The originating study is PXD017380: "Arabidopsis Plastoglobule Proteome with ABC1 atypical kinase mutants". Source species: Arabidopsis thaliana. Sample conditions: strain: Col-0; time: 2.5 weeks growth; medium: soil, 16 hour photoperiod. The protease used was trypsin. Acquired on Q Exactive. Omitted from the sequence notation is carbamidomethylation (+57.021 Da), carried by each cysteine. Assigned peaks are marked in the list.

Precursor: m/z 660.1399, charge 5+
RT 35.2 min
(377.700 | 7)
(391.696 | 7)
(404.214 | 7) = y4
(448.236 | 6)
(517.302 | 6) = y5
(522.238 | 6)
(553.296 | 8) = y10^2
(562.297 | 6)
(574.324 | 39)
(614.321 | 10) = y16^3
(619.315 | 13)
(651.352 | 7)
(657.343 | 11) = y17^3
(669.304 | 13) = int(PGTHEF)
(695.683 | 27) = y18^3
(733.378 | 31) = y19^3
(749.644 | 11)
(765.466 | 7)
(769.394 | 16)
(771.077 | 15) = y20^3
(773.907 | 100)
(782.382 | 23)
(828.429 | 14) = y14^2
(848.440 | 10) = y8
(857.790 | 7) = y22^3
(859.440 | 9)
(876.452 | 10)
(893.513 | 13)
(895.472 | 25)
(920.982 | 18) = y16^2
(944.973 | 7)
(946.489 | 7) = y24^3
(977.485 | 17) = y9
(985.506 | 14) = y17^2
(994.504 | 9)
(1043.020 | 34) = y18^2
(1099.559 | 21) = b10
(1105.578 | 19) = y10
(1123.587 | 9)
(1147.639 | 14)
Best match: GFPGTHEFLLLDEGKWQHVKETTEIAEGK
Estimated probability: 0.90
Mods: none; Formula: C150H226N38O46; Theoretical neutral mass: 3295.6513 Da; Precursor error: +3.6 ppm; Intensity explained: 45%; Cleavages seen: 13 of 28; Measured neutral mass: 3295.663 Da; Residues the ladder does not order: G1-T5, H6-E7, F8-L9, G14-K15, W16-V19, T22-E24, A26-K29